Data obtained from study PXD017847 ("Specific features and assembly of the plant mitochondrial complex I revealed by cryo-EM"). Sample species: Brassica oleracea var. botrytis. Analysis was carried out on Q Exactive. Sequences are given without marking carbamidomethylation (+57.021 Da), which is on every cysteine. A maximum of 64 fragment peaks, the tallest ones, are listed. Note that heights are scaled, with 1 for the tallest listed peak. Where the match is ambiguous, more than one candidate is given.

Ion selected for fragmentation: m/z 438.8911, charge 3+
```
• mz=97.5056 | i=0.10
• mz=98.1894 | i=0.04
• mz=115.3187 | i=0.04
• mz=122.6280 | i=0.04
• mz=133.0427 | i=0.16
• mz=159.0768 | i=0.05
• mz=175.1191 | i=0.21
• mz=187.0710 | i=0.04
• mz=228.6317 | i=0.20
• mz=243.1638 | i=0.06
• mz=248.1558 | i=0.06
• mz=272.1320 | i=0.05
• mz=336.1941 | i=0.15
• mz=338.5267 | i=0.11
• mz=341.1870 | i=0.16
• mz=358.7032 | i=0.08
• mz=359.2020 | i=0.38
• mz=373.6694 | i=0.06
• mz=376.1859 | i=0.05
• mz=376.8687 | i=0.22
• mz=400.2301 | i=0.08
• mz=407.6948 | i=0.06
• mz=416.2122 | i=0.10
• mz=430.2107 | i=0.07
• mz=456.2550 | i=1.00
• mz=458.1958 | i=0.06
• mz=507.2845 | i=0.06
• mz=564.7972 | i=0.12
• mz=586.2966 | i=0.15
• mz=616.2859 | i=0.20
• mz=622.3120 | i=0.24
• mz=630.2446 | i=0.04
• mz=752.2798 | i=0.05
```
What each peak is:
- C(cam) immonium, 133.0427
- a2, 159.0768
- y1, 175.1191
- b2, 187.0710
- y4^2+, 228.6317
- int DR, 272.1320
- y8^3+, 338.5267
- y3-H2O, 341.1870
- y3, 359.2020
- y9^3+, 376.8687
- int DRK, 400.2301
- b7^2+, 430.2107
- y4, 456.2550
- b4, 458.1958
- y8^2+, 507.2845
- y9^2+, 564.7972
- b5, 586.2966
- y5, 616.2859
- y10^2+, 622.3120
Possible peptides:
- ADDRKLCPPSR [confident]
Modifications: only the fixed ones
Formula: C53H91N19O18S
Theoretical neutral mass: 1313.6510 Da
Precursor mass error: +0.3 ppm
Observed mass: 1313.651 Da
Residues the ladder does not order: P9-S10